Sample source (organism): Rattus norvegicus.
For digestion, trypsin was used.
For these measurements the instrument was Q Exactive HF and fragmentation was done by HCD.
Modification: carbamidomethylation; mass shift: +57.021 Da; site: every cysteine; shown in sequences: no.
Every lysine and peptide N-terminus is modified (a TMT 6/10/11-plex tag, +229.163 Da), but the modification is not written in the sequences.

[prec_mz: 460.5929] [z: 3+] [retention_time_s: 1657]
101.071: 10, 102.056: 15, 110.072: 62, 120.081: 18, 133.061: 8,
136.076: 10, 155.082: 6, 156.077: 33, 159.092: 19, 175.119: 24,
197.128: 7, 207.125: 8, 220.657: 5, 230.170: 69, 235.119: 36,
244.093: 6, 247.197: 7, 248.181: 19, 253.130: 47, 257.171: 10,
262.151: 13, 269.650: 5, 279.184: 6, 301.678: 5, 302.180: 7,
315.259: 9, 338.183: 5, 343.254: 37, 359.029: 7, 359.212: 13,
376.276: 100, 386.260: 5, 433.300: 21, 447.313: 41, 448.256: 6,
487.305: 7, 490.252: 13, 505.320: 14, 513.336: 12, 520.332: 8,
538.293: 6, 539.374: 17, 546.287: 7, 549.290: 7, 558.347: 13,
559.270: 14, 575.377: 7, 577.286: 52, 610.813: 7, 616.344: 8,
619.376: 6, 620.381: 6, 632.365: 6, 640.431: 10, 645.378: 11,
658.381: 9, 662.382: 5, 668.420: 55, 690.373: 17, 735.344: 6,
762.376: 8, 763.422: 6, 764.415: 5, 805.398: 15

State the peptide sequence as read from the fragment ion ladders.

Precursor m/z = 460.5929, charge = 3+, neutral mass = 1378.757 Da.

In the y series, reading runs from the C-terminus and begins at water plus a proton (19.018):
y1 376.276: +357.258 = K(+229.16)
y2 447.313: +71.037 = A
y3 575.377: +128.064 = Q
Gap between the last y ion and the whole peptide (MH+): 804.39 = a gap, left open

The b series goes from the N-terminus, and its starting value is a proton (1.007):
b1 359.212: +358.205 = E with the terminal +229.16
b2 490.252: +131.040 = M
b3 577.286: +87.034 = S
b4 690.373: +113.087 = L/I
b5 805.398: +115.025 = D
From: last b ion; to: whole peptide (MH+ - H2O); difference: 556.36 = a gap, left open

The match is EMSIDQAK (calculated mass 1378.753 Da). Telling L from I takes more than these masses.

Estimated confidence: 99%
Matched peaks: y1 at 376.276; y2 at 447.313; y3 at 575.377; b1 at 359.212; b2 at 490.252; b3 at 577.286; b4 at 690.373; b5 at 805.398; y3-NH3 at 558.347; b3-H2O at 559.270; a3 at 549.290; imm Q at 101.071; imm E at 102.056; intact tag at 230.170